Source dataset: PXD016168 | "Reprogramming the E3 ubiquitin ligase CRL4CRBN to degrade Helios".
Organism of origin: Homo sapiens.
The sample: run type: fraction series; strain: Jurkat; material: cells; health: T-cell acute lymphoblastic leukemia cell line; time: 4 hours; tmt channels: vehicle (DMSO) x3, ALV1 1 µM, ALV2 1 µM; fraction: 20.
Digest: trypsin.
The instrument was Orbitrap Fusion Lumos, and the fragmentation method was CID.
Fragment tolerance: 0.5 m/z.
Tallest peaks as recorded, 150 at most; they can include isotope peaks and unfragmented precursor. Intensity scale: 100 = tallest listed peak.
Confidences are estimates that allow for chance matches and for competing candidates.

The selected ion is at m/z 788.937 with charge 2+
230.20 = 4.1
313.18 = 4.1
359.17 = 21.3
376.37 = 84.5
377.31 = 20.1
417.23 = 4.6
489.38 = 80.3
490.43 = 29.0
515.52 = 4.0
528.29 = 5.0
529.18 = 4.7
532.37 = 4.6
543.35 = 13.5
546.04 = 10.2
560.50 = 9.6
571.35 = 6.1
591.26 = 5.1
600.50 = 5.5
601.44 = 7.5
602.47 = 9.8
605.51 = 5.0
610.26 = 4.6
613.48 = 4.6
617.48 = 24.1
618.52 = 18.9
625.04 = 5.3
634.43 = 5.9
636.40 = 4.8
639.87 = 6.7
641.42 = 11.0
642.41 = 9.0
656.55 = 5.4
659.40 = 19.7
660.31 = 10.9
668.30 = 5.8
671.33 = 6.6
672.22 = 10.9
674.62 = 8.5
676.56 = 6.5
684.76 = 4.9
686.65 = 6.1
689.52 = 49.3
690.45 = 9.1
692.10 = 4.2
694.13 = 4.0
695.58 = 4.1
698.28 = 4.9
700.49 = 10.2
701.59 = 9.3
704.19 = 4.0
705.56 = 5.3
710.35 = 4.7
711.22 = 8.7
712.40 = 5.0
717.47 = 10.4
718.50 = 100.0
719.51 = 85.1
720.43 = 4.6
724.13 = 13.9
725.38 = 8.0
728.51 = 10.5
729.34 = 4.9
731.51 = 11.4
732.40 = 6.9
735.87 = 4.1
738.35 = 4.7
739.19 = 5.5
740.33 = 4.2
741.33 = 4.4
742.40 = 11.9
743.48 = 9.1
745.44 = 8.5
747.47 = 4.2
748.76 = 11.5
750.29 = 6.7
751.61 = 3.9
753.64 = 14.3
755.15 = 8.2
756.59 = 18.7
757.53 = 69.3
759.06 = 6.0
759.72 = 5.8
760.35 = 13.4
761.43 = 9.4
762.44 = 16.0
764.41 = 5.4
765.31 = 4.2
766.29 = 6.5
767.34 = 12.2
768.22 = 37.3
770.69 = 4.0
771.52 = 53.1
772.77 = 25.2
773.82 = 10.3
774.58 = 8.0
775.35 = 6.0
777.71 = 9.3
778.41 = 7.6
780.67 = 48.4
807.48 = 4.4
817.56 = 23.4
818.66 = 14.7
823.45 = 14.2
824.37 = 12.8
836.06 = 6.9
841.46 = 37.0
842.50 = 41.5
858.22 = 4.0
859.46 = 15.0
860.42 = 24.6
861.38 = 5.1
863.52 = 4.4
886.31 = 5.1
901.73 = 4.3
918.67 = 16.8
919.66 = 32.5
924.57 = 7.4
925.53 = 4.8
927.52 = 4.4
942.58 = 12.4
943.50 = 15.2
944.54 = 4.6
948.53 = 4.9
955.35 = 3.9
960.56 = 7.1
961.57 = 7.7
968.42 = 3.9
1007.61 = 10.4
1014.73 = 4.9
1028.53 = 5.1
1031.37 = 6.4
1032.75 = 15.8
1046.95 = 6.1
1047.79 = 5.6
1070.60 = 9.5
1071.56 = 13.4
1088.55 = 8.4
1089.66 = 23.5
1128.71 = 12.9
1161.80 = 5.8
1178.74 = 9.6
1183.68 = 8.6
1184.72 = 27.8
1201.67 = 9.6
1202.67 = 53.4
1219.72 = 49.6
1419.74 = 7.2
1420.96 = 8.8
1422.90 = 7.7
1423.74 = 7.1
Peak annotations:
376.37  y1 +K[TMT6plex]
489.38  y2 +L
617.48  y3 +Q
718.50  y4 +T
817.56  y5 +V
918.67  y6 +T
417.23  b4
659.40  b6 +EL
760.35  b7 +T
859.46  b8 +V
960.56  b9 +T
1088.55  b10 +Q
1201.67  b11 +L
600.50  y3-NH3
700.49  y4-H2O
1014.73  y7-NH3
528.29  b5-H2O
641.42  b6-H2O
742.40  b7-H2O
841.46  b8-H2O
942.58  b9-H2O
1070.60  b10-H2O
1071.56  b10-NH3
1183.68  b11-H2O
377.31  y1 isotope
490.43  y2 isotope
660.31  b6 isotope
818.66  y5 isotope
Candidate: EAESELTVTQLK[TMT6plex]
ID confidence: high, 99%
Not ruled out: nothing close
Mods: a TMT 6/10/11-plex tag on K12 | Calculated monoisotopic mass: 1575.8559 Da | Backbone bonds with an ion: 7 of 11 | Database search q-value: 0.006 | Protein: Kanadaptin (SLC4A1AP, Q9BWU0) | Residues: 228-239 | Stretches of unproven order: E1-S4, E5-L6